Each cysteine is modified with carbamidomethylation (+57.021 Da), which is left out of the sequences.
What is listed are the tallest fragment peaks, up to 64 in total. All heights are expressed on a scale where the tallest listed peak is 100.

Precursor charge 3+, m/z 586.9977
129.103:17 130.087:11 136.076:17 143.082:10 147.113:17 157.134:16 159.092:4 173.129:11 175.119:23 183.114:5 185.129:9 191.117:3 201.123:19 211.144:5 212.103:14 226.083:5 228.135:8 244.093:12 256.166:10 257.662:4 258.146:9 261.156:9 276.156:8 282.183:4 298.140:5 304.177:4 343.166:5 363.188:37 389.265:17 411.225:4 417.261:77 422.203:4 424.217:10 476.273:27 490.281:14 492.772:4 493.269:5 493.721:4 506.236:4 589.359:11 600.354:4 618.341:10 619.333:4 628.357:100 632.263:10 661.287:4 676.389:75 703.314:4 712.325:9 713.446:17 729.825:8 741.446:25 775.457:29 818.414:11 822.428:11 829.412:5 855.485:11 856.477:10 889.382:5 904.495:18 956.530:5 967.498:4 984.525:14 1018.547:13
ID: RFLPNLNEVSLLSEK
P(correct): 99%
Elemental formula: C79H131N21O24
Monoisotopic mass: 1757.9676 Da
Mass error: +2.1 ppm
Intensity explained: 71%
Measured neutral mass: 1757.971 Da
Order not shown by the fragments: R1-F2
Fragment ions:
129.103 17 y1-H2O
130.087 11 y1-NH3
136.076 17 ?
143.082 10 ?
147.113 17 y1
157.134 16 ?
159.092 4 ?
173.129 11 int. SL-CO
175.119 23 ?
183.114 5 int. SL-H2O
185.129 9 ?
191.117 3 ?
201.123 19 int. SL
211.144 5 int. LP
212.103 14 int. PN
226.083 5 int. NE-H2O
228.135 8 int. NL
244.093 12 int. NE
256.166 10 ?
257.662 4 b4(2+)
258.146 9 y2-H2O
261.156 9 ?
276.156 8 y2
282.183 4 ?
298.140 5 ?
304.177 4 b2
343.166 5 ?
363.188 37 y3
389.265 17 a3
411.225 4 ?
417.261 77 b3
422.203 4 ?
424.217 10 ?
476.273 27 y4
490.281 14 ?
492.772 4 b8(2+)
493.269 5 ?
493.721 4 ?
506.236 4 ?
589.359 11 y5
600.354 4 ?
618.341 10 ?
619.333 4 ?
628.357 100 b5
632.263 10 ?
661.287 4 ?
676.389 75 y6
703.314 4 ?
712.325 9 ?
713.446 17 a6
729.825 8 ?
741.446 25 b6
775.457 29 y7
818.414 11 ?
822.428 11 ?
829.412 5 ?
855.485 11 b7
856.477 10 ?
889.382 5 ?
904.495 18 y8
956.530 5 a8
967.498 4 b8-NH3
984.525 14 b8
1018.547 13 y9
Further peaks fit a co-eluting peptide: ARDYLQALELYYGGK, charge 3, m/z 587.31; its peaks: y3 261.156, y4 424.217, b4 506.236, b7 818.414, y7 829.412

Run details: Material from Paracoccus denitrificans PD1222 was analysed. Conditions of this sample: strain: PD1222; material: cells; time: mid-exponential phase; extract: SDS lysate, tryptic peptides (SP3). Protein digestion was performed with trypsin. Mass spectrometer: Q Exactive.